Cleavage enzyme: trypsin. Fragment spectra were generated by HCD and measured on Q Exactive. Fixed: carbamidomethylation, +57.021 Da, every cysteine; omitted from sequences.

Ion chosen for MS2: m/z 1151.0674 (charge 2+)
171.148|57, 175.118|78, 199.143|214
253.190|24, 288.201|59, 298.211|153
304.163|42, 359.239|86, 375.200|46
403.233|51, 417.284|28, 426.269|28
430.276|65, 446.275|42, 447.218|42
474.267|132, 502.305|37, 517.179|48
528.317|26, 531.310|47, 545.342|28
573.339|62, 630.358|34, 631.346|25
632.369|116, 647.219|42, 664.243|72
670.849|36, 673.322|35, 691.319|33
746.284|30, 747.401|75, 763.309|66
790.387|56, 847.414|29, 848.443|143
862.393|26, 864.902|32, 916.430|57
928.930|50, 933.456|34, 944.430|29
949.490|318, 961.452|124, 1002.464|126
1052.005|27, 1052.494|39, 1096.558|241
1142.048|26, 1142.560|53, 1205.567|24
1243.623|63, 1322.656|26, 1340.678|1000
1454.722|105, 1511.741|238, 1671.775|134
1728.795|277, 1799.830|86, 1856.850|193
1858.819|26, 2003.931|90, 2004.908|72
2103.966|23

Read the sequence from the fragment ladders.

Precursor: m/z 1151.0674; charge: 2+; neutral mass: 2300.120 Da.

With water plus a proton (19.018) as the starting point, the y ladder from the C-terminus reads:
y1 175.118: +156.100 = R
y2 288.201: +113.083 = L/I
y3 359.239: +71.038 = A
y4 430.276: +71.037 = A
y6 632.369: +202.093 = maybe A + M, or T + T; order not shown
y7 747.401: +115.032 = D
y8 848.443: +101.042 = T
y9 949.490: +101.047 = T
y10 1096.558: +147.068 = F
y11 1243.623: +147.065 = F
y12 1340.678: +97.055 = P
y13 1454.722: +114.044 = N
y14 1511.741: +57.019 = G
y15 1671.775: +160.034 = C(+57.02)
y16 1728.795: +57.020 = G
y17 1799.830: +71.035 = A
y18 1856.850: +57.020 = G
y19 2003.931: +147.081 = F
MH+ minus the last y ion: 297.20 = residues not identified by this step

b ladder, read from the N-terminal end, beginning with a proton (1.007):
b2 199.143: +198.136 = perhaps V + V
b3 298.211: +99.068 = V
b5 502.305: +204.094 = maybe F + G; order not shown
b6 573.339: +71.034 = A
b7 630.358: +57.019 = G
b8 790.387: +160.029 = C(+57.02)
b9 847.414: +57.027 = G
b10 961.452: +114.038 = N
b12 1205.567: +244.115 = maybe F + P, or L/I + M; order not shown

Reading, N- to C-terminus: [198.136]VFGAGCGNPFFTTD[202.093]AALR (unresolved stretches are given as masses). Any L could be I.

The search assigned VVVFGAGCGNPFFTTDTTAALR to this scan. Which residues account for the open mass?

198.136: VV, 198.137 by calculation
202.093: TT, 202.095 by calculation
The whole peptide comes to 2300.126 Da, against 2300.120 measured.

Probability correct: 0.99
Fragment annotation: 175.12 -> y1; 288.20 -> y2; 359.24 -> y3; 430.28 -> y4; 632.37 -> y6; 747.40 -> y7; 848.44 -> y8; 949.49 -> y9; 1096.56 -> y10; 1243.62 -> y11; 1340.68 -> y12; 670.85 -> y12++; 1454.72 -> y13; 1511.74 -> y14; 1671.78 -> y15; 1728.80 -> y16; 864.90 -> y16++; 1799.83 -> y17; 1856.85 -> y18; 928.93 -> y18++; 2003.93 -> y19; 1002.46 -> y19++; 1052.01 -> y20++; 199.14 -> b2; 298.21 -> b3; 502.31 -> b5; 573.34 -> b6; 630.36 -> b7; 790.39 -> b8; 847.41 -> b9; 961.45 -> b10; 1205.57 -> b12; 944.43 -> b10-NH3; 171.15 -> a2; 545.34 -> a6; 933.46 -> a10; 1142.56 -> p-NH3++; 304.16 -> int(VFG); 375.20 -> int(VFGA); 403.23 -> int(VVFG)